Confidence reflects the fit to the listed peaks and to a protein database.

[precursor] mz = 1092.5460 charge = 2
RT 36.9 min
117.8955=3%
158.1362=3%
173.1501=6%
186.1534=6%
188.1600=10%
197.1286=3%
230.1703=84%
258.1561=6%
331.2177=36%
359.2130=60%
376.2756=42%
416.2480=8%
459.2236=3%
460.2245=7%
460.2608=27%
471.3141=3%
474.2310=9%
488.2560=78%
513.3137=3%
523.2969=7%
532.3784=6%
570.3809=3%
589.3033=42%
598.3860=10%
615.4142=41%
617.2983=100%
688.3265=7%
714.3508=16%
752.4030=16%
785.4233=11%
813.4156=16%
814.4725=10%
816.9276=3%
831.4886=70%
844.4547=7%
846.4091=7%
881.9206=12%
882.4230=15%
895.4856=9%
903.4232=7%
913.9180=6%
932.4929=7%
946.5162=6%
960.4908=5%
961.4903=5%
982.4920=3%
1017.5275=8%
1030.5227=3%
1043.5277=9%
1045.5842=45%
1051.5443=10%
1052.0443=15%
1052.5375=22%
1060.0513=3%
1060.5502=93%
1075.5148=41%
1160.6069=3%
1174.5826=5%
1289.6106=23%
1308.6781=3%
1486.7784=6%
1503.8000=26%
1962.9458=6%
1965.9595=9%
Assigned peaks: 197.1286 (internal PV) | 230.1703 (intact tag) | 331.2177 (a1) | 359.2130 (b1) | 376.2756 (y1) | 459.2236 (internal PVFD) | 460.2608 (a2) | 488.2560 (b2) | 532.3784 (y2) | 589.3033 (a3) | 615.4142 (y3-64) | 617.2983 (b3) | 714.3508 (b4) | 785.4233 (a5) | 813.4156 (b5) | 831.4886 (y5-64) | 895.4856 (y5) | 932.4929 (a6) | 946.5162 (y6-64) | 960.4908 (b6) | 961.4903 (b6 M+1) | 1045.5842 (y7-64) | 1060.5502 (precursor-64^2) | 1075.5148 (b7) | 1160.6069 (y8-64) | 1174.5826 (b8) | 1289.6106 (b9) | 1503.8000 (y11-64)
Top candidate: (tmt)-EEEPVFDVDSEM(ox)RK(tmt), high
Molecular formula: C88[13C]8H152N20[15N]2O33S
Precursor mass error: -2.2 ppm
Explained intensity: 77%
Protein match: Titin (Ttn, A2ASS6)
Residues: 27970-27983

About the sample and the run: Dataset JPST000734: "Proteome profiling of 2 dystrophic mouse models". The sample derives from Mus musculus. The proteins were cleaved with trypsin. Run on Q Exactive, fragmented with HCD.